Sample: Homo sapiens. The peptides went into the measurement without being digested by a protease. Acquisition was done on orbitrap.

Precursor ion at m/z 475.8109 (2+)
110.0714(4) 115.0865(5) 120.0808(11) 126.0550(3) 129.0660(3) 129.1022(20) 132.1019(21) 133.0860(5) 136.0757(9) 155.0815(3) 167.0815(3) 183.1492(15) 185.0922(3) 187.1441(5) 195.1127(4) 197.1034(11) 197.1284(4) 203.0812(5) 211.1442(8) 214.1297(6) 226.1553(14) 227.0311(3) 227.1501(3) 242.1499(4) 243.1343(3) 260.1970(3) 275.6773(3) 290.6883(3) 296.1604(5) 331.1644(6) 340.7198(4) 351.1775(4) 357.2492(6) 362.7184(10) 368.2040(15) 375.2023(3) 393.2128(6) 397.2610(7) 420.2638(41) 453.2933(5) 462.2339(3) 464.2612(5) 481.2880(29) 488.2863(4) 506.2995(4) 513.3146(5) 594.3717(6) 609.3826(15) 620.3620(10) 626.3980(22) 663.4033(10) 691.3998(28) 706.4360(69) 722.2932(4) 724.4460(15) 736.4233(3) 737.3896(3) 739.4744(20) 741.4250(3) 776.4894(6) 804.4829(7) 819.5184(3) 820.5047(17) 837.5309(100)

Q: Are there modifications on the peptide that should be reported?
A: No, none.

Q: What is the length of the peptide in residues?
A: A total of 8 residues.

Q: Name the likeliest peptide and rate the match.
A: IPNRIPKI
ID confidence: 99%
Next best: none

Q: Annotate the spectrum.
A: 132.1019: y1, 183.1492: a2, 211.1442: b2, 260.1970: y2, 357.2492: y3, 368.2040: int PNR, 453.2933: a4, 464.2612: b4-NH3, 481.2880: b4, 594.3717: b5, 706.4360: int PNRIPK, 819.5184: b7, 820.5047: y7-NH3, 837.5309: y7

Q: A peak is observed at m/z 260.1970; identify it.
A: m/z 260.1970 is identified as y2, representing the last 2 residues (KI), charge 1+.